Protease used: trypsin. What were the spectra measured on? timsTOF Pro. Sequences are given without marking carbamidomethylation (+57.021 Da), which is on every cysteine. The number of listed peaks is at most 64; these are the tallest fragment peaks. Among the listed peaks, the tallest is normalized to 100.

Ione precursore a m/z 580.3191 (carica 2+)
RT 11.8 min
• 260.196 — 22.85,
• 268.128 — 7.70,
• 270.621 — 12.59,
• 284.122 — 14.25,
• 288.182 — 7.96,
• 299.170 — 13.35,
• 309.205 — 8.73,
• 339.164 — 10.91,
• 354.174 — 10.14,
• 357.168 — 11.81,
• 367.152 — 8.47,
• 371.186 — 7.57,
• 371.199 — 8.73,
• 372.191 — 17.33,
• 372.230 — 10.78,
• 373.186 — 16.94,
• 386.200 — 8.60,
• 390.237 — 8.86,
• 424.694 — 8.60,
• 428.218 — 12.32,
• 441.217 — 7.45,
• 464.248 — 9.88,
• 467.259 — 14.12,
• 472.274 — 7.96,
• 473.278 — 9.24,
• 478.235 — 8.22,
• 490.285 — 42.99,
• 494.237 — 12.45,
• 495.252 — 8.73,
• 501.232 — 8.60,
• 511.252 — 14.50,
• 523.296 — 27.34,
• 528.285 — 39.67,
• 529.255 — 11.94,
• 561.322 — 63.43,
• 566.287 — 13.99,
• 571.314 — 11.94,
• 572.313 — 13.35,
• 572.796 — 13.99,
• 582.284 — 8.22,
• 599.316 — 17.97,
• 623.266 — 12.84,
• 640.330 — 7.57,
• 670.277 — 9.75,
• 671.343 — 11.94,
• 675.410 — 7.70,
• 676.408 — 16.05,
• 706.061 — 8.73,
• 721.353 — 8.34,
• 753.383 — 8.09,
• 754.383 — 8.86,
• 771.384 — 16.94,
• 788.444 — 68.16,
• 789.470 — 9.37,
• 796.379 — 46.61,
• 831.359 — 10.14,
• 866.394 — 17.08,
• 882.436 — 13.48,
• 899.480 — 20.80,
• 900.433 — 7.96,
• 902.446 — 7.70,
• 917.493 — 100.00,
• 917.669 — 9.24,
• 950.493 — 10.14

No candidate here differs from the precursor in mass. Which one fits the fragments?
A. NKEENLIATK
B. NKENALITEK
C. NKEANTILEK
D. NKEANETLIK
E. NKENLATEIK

Option: E; peptide: NKENLATEIK. Matched b and y ion counts: 5 for A, 5 for B, 5 for C, 6 for D and 10 for E.

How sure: 0.99
Peak identities:
mz,ion
260.20,y2
299.17,int(NLA)
354.17,b3-H2O
372.19,b3
386.20,b7(2+)
472.27,y4-H2O
490.29,y4
523.30,y9(2+)
561.32,y5
571.31,precursor-H2O(2+)
582.28,b5-NH3
599.32,b5
753.38,b7-H2O
754.38,b7-NH3
788.44,y7
882.44,b8-H2O
899.48,y8-H2O
900.43,b8
917.49,y8